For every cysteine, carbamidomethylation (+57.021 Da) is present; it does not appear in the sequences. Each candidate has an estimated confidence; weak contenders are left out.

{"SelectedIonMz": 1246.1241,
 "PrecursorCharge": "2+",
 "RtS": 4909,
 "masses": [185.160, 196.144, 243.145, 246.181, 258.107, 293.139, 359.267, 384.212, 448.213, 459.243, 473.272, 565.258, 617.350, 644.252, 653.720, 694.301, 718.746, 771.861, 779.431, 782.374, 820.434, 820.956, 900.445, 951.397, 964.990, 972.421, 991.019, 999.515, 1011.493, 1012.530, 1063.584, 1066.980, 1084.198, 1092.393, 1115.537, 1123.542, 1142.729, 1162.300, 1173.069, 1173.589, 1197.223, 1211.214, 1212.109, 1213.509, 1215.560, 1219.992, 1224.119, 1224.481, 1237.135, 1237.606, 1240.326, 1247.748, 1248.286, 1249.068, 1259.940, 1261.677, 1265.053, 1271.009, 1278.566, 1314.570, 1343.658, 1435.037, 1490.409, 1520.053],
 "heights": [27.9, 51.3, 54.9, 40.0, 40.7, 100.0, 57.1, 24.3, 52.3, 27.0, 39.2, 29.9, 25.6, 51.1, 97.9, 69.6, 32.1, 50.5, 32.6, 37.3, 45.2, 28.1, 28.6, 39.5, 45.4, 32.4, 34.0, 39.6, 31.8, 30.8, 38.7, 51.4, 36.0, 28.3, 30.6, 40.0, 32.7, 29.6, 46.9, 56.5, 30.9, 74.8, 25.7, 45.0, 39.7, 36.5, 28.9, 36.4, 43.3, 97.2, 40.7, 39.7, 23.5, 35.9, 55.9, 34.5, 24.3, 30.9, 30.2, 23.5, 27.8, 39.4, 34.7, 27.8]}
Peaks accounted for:
y2 246.181
GAE internal 258.107
y3 359.267
b6 565.258
b7 694.301
y6 779.431
b15-H2O^2 782.374
y13^2 820.434
y17^2 999.515
b19^2 1066.980
b20^2 1123.542
b21^2 1173.069
parent-H2O^2 1237.135
parent-NH3^2 1237.606
y10 1261.677
b13 1343.658
Match: TTYAGAETGHQLLHTMYEQLVK
Estimated confidence: 90%
Mods: none | Theoretical neutral mass: 2490.2213 Da | Bonds covered: 10 of 21 | Source protein: succinate dehydrogenase (sdhA, I3R8D5) | Neutral mass: 2490.234 Da

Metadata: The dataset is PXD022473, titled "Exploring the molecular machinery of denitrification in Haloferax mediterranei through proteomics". Organism(s): Haloferax mediterranei ATCC 33500. Conditions of this sample: strain: R-4 (ATCC 33500); material: membrane fraction (detergent micelles); genotype: wild type; treatment: anaerobic with 50 mM nitrate (denitrifying); time: 6 days anaerobic incubation; medium: 20% salt water with 0.5% yeast extract; extract: Triton X-100 solubilised membrane proteins; method: reversed-phase peptide LC, positive ESI QTOF, Auto MS/MS. Cleaved with trypsin. Fragmented using CID.